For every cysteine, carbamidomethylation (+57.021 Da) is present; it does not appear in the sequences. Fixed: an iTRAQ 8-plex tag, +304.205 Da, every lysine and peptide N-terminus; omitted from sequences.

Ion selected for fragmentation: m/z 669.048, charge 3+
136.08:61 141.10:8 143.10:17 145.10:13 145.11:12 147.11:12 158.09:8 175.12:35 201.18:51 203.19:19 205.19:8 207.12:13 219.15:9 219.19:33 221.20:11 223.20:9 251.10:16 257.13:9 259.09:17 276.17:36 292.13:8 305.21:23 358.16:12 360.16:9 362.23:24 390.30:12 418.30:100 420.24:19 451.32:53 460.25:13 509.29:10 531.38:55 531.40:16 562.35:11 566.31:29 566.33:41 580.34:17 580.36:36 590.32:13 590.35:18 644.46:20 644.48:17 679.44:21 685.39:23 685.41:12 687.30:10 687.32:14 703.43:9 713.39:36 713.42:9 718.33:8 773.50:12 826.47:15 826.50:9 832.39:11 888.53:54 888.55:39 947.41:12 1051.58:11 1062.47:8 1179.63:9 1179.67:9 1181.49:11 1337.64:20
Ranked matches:
1. ILLEDYQFVEK, very strong, 99%
Elemental formula: C80[13C]14H149N19[15N]2O26; Intensity explained: 37%; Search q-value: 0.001; Organism: Arachis hypogaea; Neutral mass: 2004.122 Da; Specificity: one end was not made by the enzyme; Order taken from the database: none
Peaks accounted for:
136.08  immonium Y
305.21  whole tag
390.30  a1
418.30  b1
451.32  y1
531.38  b2
562.35  y2-H2O
580.36  y2
644.46  b3
679.44  y3
773.50  b4
826.50  y4
888.53  b5
1051.58  b6
1179.67  b7

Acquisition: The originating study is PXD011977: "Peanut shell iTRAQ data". Taxonomy: Arachis hypogaea. Proteomic identification and quantitation of peanut shells under different treatment conditions. Samples were iTRAQ-labelled, pooled into two multiplexed sets, and each set was separated into high-pH reversed-phase fractions analysed by LC-MS/MS. Recorded for this sample: run type: fraction series; material: shell; extract: high-pH reversed-phase peptide fraction; itraq channels: mixed treatment conditions. enzyme=trypsin. Data acquired on TripleTOF 5600.